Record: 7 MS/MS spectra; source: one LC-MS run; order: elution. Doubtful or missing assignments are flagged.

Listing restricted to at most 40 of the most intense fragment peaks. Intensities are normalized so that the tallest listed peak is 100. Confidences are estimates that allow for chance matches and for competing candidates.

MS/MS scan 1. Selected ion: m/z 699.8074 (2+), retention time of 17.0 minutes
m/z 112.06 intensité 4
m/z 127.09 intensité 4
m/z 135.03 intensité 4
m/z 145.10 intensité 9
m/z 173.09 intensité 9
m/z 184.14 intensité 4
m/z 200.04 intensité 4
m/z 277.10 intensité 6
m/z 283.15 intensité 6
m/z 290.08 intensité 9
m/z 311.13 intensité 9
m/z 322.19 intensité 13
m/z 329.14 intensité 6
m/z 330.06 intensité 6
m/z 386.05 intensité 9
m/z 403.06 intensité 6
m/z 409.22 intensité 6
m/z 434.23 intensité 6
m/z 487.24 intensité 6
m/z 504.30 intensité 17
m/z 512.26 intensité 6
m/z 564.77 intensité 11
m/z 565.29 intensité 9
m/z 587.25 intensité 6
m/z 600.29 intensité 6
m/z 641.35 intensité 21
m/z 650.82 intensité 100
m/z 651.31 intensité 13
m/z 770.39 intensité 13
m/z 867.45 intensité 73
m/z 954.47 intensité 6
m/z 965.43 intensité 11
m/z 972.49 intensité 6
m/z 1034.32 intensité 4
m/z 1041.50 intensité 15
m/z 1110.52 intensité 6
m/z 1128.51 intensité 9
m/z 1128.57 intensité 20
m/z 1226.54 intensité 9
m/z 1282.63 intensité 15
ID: TASSSPEHLS(ph)FR
P(correct): 99%
Mods: phosphorylation on S10 | Precursor error: +1.8 ppm | Backbone bonds with an ion: 3 of 11 | Stretches of unproven order: T1-A2, P6-S10, F11-R12
Peak identities: 322.19 y2, 965.43 y7, 1226.54 y10, 173.09 b2, 504.30 y4-H3PO4, 641.35 y5-H3PO4, 770.39 y6-H3PO4, 867.45 y7-H3PO4, 434.23 y7-H3PO4++, 954.47 y8-H3PO4, 1041.50 y9-H3PO4, 564.77 y10-H3PO4++, 600.29 y11-H3PO4++, 329.14 b4-H2O, 145.10 a2, 650.82 parent-H3PO4++

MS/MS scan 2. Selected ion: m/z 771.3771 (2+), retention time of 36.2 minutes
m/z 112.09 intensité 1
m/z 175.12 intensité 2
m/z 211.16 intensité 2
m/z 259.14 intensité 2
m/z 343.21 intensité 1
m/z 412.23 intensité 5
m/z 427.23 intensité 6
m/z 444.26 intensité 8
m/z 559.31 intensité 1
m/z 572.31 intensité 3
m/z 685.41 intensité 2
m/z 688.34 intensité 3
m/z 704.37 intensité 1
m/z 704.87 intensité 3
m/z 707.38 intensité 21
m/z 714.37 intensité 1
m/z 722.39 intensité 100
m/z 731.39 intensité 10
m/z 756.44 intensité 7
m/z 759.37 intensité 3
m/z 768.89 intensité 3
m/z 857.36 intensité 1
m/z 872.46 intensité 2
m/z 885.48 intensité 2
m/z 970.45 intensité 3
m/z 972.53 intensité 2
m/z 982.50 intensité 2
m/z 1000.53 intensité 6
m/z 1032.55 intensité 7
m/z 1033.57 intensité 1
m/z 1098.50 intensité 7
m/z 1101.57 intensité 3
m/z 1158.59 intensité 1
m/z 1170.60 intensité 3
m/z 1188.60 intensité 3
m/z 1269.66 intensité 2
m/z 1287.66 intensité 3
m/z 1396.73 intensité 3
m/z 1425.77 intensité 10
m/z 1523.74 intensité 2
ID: RVSS(ph)FEALQPATR
P(correct): 98%
Mods: phosphorylation on S4 | Precursor error: -0.2 ppm | Backbone bonds with an ion: 8 of 12 | Stretches of unproven order: R1-S3, P10-T12
Peak identities: 175.12 y1, 444.26 y4, 572.31 y5, 685.41 y6, 756.44 y7, 885.48 y8, 1032.55 y9, 343.21 b3, 857.36 b7, 970.45 b8, 1098.50 b9, 259.14 y2-NH3, 427.23 y4-NH3, 1101.57 y10-H3PO4, 1188.60 y11-H3PO4, 1287.66 y12-H3PO4, 412.23 b4-H3PO4, 688.34 b6-H3PO4, 759.37 b7-H3PO4, 872.46 b8-H3PO4, 1000.53 b9-H3PO4, 1269.66 b12-H3PO4, 722.39 parent-H3PO4++, 112.09 immonium R-NH3

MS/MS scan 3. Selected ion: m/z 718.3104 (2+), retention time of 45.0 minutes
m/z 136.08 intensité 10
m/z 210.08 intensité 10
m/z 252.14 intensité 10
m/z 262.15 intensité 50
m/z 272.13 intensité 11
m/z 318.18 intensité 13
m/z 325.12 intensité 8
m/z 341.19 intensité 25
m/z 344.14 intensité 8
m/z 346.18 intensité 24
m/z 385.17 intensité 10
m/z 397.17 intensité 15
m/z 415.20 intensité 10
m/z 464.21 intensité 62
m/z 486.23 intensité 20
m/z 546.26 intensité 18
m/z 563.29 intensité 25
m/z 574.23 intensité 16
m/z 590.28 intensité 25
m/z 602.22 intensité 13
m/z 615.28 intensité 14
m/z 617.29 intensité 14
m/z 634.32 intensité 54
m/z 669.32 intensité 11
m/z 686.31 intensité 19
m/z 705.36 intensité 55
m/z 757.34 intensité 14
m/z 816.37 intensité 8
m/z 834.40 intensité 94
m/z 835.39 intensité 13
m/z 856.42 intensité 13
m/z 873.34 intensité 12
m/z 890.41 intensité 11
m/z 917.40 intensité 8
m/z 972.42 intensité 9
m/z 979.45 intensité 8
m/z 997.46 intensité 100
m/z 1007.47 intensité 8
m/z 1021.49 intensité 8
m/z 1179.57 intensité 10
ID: ASS(ph)LYEAAVSDSR
P(correct): 80%
Other possibilities: AS(ph)SLYEAAVSDSR 20%
Positional isomers that this scan does not fully resolve.
Peak identities for the first candidate: 262.15 y2, 464.21 y4, 563.29 y5, 634.32 y6, 705.36 y7, 834.40 y8, 997.46 y9, 602.22 b5, 873.34 b8, 972.42 b9, 546.26 y5-NH3, 617.29 y6-NH3, 816.37 y8-H2O, 979.45 y9-H2O, 1179.57 y11-H3PO4, 590.28 y11-H3PO4++, 341.19 b4-H3PO4, 574.23 a5, 669.32 parent-H3PO4++

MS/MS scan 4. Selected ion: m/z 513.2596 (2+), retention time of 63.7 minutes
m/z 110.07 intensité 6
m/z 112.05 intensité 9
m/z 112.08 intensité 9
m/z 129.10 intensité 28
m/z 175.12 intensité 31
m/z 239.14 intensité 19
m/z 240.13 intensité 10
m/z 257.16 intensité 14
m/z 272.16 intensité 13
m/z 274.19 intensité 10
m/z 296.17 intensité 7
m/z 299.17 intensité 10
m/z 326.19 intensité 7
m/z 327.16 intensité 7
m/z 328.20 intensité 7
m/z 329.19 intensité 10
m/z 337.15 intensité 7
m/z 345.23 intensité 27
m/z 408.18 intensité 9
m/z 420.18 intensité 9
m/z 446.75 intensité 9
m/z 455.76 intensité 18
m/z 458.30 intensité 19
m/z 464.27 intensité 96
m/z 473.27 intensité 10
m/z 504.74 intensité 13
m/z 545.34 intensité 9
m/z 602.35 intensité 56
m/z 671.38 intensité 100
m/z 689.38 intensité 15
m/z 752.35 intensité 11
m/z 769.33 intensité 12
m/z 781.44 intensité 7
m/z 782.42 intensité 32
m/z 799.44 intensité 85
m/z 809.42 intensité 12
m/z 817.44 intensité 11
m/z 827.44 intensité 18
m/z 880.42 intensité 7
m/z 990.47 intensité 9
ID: KQS(ph)GSLAVR
P(correct): 99%
Mods: phosphorylation on S3 | Precursor error: -2.0 ppm | Backbone bonds with an ion: 7 of 8 | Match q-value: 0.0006 | Stretches of unproven order: K1-Q2
Peak identities: 175.12 y1, 274.19 y2, 345.23 y3, 458.30 y4, 545.34 y5, 602.35 y6, 257.16 b2, 328.20 y3-NH3, 671.38 y7-H3PO4, 799.44 y8-H3PO4, 239.14 b2-H2O, 240.13 b2-NH3, 326.19 b3-H3PO4, 464.27 parent-H3PO4++, 504.74 parent-NH3++

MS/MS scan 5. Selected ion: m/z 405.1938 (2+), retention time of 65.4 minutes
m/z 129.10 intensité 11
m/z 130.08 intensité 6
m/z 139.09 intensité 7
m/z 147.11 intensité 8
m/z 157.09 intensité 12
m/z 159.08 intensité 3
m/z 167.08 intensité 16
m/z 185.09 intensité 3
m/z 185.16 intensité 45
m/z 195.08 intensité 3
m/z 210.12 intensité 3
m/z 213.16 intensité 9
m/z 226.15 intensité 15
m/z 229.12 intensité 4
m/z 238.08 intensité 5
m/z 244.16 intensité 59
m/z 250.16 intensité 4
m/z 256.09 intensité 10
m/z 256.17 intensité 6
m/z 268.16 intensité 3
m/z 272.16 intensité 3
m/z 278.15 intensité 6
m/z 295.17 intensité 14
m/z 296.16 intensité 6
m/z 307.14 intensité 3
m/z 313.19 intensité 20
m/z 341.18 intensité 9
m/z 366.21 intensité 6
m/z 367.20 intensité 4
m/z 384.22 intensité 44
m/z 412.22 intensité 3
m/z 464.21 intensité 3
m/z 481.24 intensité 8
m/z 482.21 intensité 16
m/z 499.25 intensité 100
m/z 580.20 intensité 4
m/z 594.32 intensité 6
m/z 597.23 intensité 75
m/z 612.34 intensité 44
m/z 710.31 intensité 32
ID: VIDAS(ph)PK
P(correct): 99%
Mods: phosphorylation on S5 | Precursor error: -0.2 ppm | Backbone bonds with an ion: 4 of 6 | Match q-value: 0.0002 | Stretches of unproven order: D3-S5
Peak identities: 147.11 y1, 244.16 y2, 597.23 y5, 710.31 y6, 213.16 b2, 129.10 y1-H2O, 130.08 y1-NH3, 226.15 y2-H2O, 313.19 y3-H3PO4, 384.22 y4-H3PO4, 499.25 y5-H3PO4, 580.20 y5-NH3, 612.34 y6-H3PO4, 185.16 a2, 229.12 ID internal

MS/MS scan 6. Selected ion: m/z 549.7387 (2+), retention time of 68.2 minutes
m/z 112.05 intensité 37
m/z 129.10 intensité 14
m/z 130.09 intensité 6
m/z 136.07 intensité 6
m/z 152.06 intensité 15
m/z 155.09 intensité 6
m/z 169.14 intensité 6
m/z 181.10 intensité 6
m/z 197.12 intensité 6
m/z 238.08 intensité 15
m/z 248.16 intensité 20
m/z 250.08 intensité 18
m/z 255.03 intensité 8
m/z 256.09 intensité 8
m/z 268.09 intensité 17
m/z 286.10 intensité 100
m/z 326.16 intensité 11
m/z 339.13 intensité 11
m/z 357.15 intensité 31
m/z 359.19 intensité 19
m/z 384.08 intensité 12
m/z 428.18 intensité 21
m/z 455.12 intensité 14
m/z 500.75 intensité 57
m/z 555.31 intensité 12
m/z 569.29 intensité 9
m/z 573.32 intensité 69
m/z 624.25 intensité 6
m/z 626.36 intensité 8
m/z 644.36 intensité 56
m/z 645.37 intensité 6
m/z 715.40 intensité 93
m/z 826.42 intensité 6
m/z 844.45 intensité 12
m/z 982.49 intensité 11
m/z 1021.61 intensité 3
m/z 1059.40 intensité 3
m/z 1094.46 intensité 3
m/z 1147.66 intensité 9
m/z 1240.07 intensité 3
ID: SS(ph)EAAPVETK
P(correct): 60%
Other possibilities: S(ph)SEAAPVETK 35%
Positional isomers that this scan does not fully resolve.
Peak identities for the first candidate: 248.16 y2, 573.32 y5, 644.36 y6, 715.40 y7, 844.45 y8, 255.03 b2, 384.08 b3, 455.12 b4, 129.10 y1-H2O, 130.09 y1-NH3, 359.19 y3-H2O, 555.31 y5-H2O, 826.42 y8-H2O, 286.10 b3-H3PO4, 428.18 b5-H3PO4, 500.75 parent-H3PO4++

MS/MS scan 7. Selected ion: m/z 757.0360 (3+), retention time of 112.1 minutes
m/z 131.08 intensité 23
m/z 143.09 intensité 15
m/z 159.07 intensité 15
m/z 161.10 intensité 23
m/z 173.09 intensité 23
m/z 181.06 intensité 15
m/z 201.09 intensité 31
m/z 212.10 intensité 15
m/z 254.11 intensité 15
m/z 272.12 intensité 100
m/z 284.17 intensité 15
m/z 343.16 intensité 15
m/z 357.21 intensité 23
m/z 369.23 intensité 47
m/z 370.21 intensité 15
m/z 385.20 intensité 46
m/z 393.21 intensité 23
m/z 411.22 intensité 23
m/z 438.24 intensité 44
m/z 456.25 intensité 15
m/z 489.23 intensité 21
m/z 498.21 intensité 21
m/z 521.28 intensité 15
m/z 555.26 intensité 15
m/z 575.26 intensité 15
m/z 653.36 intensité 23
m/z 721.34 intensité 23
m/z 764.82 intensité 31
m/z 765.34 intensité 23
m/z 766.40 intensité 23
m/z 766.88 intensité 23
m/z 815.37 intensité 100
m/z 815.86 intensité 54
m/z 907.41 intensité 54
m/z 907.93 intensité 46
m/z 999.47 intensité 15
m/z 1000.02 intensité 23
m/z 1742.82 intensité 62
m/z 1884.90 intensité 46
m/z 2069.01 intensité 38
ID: AEALAALTSAFNSS(ph)PSSKSPPR
P(correct): 35%
Other possibilities: AEALAALTSAFNSSPSSKS(ph)PPR 25%; AEALAALTSAFNS(ph)SPSSKSPPR 10%; AEALAALTSAFNSSPS(ph)SKSPPR 10%; anything else 20%
Positional isomers that this scan does not fully resolve.
Peak identities for the first candidate: 555.26 y10++, 721.34 y13++, 815.37 y15++, 1742.82 y16, 1884.90 y18, 2069.01 y20, 272.12 b3, 385.20 b4, 456.25 b5, 907.41 b18++, 999.47 b20++, 653.36 y6-H2O, 254.11 b3-H2O, 438.24 b5-H2O, 173.09 a2, 357.21 a4

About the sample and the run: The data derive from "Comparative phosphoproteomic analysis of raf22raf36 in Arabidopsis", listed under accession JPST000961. Sampled organism(s): Arabidopsis thaliana. The protease here was trypsin. Measured on TripleTOF 5600.